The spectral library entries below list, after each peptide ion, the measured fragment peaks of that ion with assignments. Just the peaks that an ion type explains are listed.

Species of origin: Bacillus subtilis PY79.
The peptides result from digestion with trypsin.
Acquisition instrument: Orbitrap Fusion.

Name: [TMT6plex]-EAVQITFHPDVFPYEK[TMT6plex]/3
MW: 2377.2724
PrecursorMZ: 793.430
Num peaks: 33
101.07 5 Imm-Q
110.07 62 Imm-H
120.08 26 Imm-F
136.08 9 Imm-Y
185.09 6 int PD-CO
213.09 33 int PD
230.17 80 tag ion
235.12 4 int HP
312.16 17 int PDV
331.22 4 a1
350.15 3 int HPD
359.21 10 b1
376.28 64 y1
402.26 3 a2
430.25 21 b2
459.23 3 int PDVF
501.33 8 a3
505.32 17 y2
529.32 49 b3
629.38 8 a4
657.38 85 b4
668.38 12 y3
742.47 7 a5
765.44 100 y4
770.46 39 b5
853.50 42 b6-H2O
871.51 56 b6
912.51 21 y5
1000.57 19 b7-H2O
1011.58 9 y6
1018.58 19 b7
1223.65 22 y8
1367.72 21 b10
Reliability: 0.99

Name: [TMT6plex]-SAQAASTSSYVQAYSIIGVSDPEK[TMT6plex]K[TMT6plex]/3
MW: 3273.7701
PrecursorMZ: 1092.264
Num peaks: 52
101.07 2 Imm-Q
136.08 17 Imm-Y
172.11 1 int AQ-CO
200.10 2 int AQ
223.11 1 int SY-CO
228.13 3 int VQ
230.17 16 tag ion
233.09 1 int SY-H2O
235.14 1 int YV-CO
251.10 3 int SY
263.14 1 int YV
289.21 1 a1
299.17 1 int VQA
317.20 3 b1
363.17 1 int QAY
367.27 2 y2²⁺
376.28 7 y1
388.24 4 b2
391.20 2 int YVQ
488.30 2 a3
516.30 11 b3
559.34 2 a4
584.36 2 int PEK[TMT6plex]
587.34 15 b4
630.38 2 a5
658.37 27 b5
717.41 1 a6
727.39 9 b6-H2O
733.53 9 y2
745.41 18 b6
816.00 1 y11²⁺
828.44 17 b7-H2O
846.45 11 b7
905.49 1 a8
915.48 9 b8-H2O
933.49 8 b8
959.63 100 y4
992.52 2 a9
1002.51 30 b9-H2O
1020.52 18 b9
1074.66 3 y5
1155.59 4 a10
1161.69 7 y6
1165.57 19 b10-H2O
1183.58 15 b10
1254.65 2 a11
1260.76 2 y7
1282.65 18 b11
1317.78 13 y8
1410.71 3 b12
1430.87 9 y9
1481.75 10 b13
Reliability: 0.99

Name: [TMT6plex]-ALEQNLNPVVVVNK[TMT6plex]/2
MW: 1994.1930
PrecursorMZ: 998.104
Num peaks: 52
169.13 8 int PV-CO
197.13 11 int PV
228.13 4 int NL
230.17 100 tag ion
243.11 3 int QN
273.21 21 a1
296.20 17 int PVV
301.21 49 b1
311.17 7 int NPV
342.18 2 int NLN
376.28 28 y1
386.30 13 a2
395.27 9 int PVVV
397.28 3 int VVVV
410.24 6 int NPVV
414.29 35 b2
473.29 5 y2-NH3
485.24 2 int LEQN
490.32 40 y2
494.34 2 int PVVVV
515.34 15 a3
543.34 55 b3
589.39 38 y3
643.40 12 a4
671.39 45 b4
688.46 34 y4
757.44 22 a5
767.43 2 b5-H2O
768.41 3 b5-NH3
785.44 91 b5
787.53 23 y5
870.53 21 a6
881.50 2 b6-NH3
886.59 3 y6
898.52 46 b6
966.62 4 y7-NH3
983.65 41 y7
984.57 13 a7
994.55 3 b7-H2O
995.54 16 b7-NH3
1012.56 81 b7
1080.67 3 y8-NH3
1097.69 11 y8
1109.62 13 b8
1180.69 3 a9
1191.66 6 b9-NH3
1208.69 15 b9
1210.77 3 y9
1290.73 4 b10-NH3
1307.76 10 b10
1324.82 2 y10
1406.83 4 b11
Reliability: 0.99

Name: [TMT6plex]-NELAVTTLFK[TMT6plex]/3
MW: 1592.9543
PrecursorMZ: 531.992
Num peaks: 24
120.08 5 Imm-F
183.11 2 int VT-H2O
187.14 5 int TL-CO
201.12 1 int VT
215.14 1 int TL
230.17 18 tag ion
344.21 3 b1
376.28 35 y1
445.26 3 a2
473.26 28 b2
523.35 81 y2
558.35 3 a3
586.34 44 b3
629.38 6 a4
636.43 19 y3
657.38 100 b4
728.45 4 a5
737.48 11 y4
756.45 27 b5
838.53 6 y5
839.49 16 b6-H2O
857.50 8 b6
940.53 14 b7-H2O
958.54 2 b7
Reliability: 0.99